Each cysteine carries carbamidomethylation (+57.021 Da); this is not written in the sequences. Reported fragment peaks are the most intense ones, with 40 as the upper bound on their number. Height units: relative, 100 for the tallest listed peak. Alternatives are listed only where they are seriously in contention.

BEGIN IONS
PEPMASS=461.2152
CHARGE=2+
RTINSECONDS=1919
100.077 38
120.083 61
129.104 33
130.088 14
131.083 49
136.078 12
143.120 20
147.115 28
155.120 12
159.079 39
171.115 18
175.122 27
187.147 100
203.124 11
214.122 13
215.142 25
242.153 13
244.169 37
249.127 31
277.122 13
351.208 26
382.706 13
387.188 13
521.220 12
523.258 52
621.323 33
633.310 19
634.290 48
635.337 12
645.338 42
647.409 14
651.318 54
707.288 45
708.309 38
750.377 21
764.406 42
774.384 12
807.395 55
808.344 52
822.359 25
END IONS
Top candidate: VNSMDMPK, probability 90%
PTMs: none
Mass error: +6.8 ppm
Backbone bonds with an ion: 4 of 7
Precursor neutral mass: 920.416 Da
Order taken from the database: S3-M6
Assignments:
* 129.104 = y1-18
* 130.088 = y1-17
* 147.115 = y1
* 214.122 = b2
* 244.169 = y2
* 708.309 = y6
* 822.359 = y7

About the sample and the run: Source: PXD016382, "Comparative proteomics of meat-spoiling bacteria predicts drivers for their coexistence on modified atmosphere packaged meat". The sample: material: bacterial cells; medium: meat simulation medium; time: exponential growth phase. Peptides were generated by digestion with trypsin. Which instrument and fragmentation? Q Exactive HF-X and HCD.